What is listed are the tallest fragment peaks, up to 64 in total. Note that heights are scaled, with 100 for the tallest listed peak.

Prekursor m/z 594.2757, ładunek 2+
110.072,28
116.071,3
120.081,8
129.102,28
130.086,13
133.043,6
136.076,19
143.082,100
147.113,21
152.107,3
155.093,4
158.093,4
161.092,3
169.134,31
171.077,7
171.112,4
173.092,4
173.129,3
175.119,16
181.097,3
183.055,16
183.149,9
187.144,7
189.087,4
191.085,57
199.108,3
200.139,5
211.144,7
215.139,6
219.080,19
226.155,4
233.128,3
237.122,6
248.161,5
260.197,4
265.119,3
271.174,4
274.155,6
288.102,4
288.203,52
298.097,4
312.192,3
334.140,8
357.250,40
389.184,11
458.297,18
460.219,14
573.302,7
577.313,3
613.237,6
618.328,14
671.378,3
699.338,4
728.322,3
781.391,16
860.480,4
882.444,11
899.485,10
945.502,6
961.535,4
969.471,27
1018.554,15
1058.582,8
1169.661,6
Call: SMSTYC[Carbamidomethyl]TPLK 0.99
Molecular formula: C50H82N12O17S2; Calculated mass: 1186.5362 Da; Bond coverage: 8 of 9; Neutral mass: 1186.537 Da
Assigned peaks: y1-H2O at 129.102; y1-NH3 at 130.086; imm(C(cam)) at 133.043; imm(Y) at 136.076; y1 at 147.113; a2 at 191.085; b2 at 219.080; y2 at 260.197; b3-H2O at 288.102; TPL internal at 312.192; y3 at 357.250; y4 at 458.297; y5 at 618.328; y6 at 781.391; y7 at 882.444; y8 at 969.471

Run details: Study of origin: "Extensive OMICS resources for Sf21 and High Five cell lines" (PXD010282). Species listed for the study: Spodoptera frugiperda and Trichoplusia ni. Sample details: strain: Sf21; material: cells; extract: tryptic peptides, high pH reversed-phase prefractionated; method: MaxQuant Andromeda peak list, HCD FTMS. The sample was digested using trypsin. The peak lists were processed by MaxQuant, which moves fragments of known charge to their 1+ m/z.